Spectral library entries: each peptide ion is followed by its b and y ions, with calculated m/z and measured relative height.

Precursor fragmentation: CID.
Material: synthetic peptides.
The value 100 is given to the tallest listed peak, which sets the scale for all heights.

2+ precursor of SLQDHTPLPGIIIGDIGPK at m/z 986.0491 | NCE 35
301.187 3 y3
414.271 18 y4
529.298 1 y5
580.309 1 b11++
581.268 9 b5
586.320 8 y6
636.851 2 b12++
682.315 48 b6
699.404 6 y7
764.448 8 y15++
779.368 2 b7
812.488 11 y8
821.962 4 y16++
864.470 4 b17++
885.991 4 y17++
892.452 24 b8
912.996 1 b18++
925.572 2 y9
942.533 2 y18++
1046.526 2 b10
1079.646 44 y11
1159.611 5 b11
1192.730 3 y12
1272.695 6 b12
1289.783 100 y13
1385.779 6 b13
1390.830 17 y14
1442.800 1 b14
1527.889 1 y15
1557.827 11 b15
1670.911 4 b16
1727.933 2 b17

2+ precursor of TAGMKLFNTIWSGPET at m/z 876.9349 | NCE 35
346.161 13 y3
361.154 4 b4
403.182 14 y4
432.226 3 b8++
482.750 3 b9++
489.249 5 b5
490.214 26 y5
539.292 8 b10++
602.333 21 b6
632.331 4 b11++
676.294 99 y6
696.862 6 y12++
704.358 17 b13++
749.401 30 b7
752.884 17 b14++
762.382 13 y13++
789.378 21 y7
790.893 25 y14++
817.406 97 b15++
826.411 16 y15++
863.444 18 b8
890.425 5 y8
964.492 19 b9
1004.468 23 y9
1077.576 100 b10
1151.537 12 y10
1263.655 60 b11
1264.621 38 y11
1350.688 35 b12
1392.716 6 y12
1407.709 19 b13

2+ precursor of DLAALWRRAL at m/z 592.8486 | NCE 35
229.118 4 b2
300.155 6 b3
359.240 2 y3
371.193 4 b4
443.275 4 y7++
478.793 28 y8++
484.277 2 b5
491.783 9 b8++
515.341 2 y4
527.301 3 b9++
535.335 100 y9++
814.505 1 y6
826.457 3 b7

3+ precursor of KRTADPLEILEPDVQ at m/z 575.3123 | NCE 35
229.148 1 b4++
246.145 2 y2
456.251 5 b8++
458.225 7 y4
512.793 5 b9++
587.267 1 y5
633.856 23 b11++
682.383 1 b12++
739.896 36 b13++
789.430 100 b14++
798.417 2 y14++